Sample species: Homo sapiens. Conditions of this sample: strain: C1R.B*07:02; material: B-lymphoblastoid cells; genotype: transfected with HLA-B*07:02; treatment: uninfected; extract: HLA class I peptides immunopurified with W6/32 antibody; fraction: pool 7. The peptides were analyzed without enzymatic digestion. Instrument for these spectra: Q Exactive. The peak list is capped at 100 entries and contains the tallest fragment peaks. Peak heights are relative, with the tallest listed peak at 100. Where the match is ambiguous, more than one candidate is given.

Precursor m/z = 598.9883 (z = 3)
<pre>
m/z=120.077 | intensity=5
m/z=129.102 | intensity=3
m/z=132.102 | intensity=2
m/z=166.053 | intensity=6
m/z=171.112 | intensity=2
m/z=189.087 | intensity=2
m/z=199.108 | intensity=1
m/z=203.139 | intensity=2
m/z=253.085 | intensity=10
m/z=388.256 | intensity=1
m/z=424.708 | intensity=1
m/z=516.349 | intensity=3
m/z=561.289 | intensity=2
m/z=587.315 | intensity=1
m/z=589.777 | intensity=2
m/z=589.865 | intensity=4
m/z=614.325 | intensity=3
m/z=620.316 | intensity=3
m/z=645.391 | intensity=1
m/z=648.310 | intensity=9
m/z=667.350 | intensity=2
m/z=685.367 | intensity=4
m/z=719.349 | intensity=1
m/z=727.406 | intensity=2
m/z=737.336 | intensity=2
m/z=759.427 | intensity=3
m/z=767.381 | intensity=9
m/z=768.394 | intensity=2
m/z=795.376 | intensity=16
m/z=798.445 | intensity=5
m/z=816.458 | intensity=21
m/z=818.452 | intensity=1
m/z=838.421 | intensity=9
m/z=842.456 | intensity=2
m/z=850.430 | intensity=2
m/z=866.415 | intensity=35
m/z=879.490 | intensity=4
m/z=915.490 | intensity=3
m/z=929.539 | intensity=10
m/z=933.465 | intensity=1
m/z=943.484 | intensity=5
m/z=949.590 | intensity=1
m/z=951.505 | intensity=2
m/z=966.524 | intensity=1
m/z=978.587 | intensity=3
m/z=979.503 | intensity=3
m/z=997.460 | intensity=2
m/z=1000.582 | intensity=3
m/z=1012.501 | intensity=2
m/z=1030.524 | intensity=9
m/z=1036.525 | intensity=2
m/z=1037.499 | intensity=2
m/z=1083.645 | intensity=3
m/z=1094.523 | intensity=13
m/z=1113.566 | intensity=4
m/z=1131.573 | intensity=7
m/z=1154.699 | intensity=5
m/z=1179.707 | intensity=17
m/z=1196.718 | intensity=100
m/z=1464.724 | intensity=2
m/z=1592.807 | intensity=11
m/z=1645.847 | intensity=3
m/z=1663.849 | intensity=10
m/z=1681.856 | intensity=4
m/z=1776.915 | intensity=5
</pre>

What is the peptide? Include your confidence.
SPRSGYFALGNEKGKAL (almost certain)

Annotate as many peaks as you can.
y1+ 132.102
y2+ 203.139
y4+ 388.256
b8-H2O++ 424.708
y5+ 516.349
a6+ 620.316
y6+ 645.391
b6+ 648.310
y7+ 759.427
a7+ 767.381
b7+ 795.376
y8-H2O+ 798.445
y8+ 816.458
a8+ 838.421
b8+ 866.415
y9+ 929.539
a9+ 951.505
b9+ 979.503
y10+ 1000.582
b10+ 1036.525
b14+ 1464.724
b15+ 1592.807
b16-H2O+ 1645.847
b16+ 1663.849

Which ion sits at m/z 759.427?
Peak m/z 759.427 -> y7+: the last 7 residues (NEKGKAL), charge 1+.

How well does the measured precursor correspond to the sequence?
Referenced to the computed m/z of 598.9881, the error is +0.4 ppm.

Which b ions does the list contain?
b6, b7, b8, b9, b10, b14, b15 and b16.

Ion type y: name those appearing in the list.
y1, y2, y4, y5, y6, y7, y8, y9 and y10.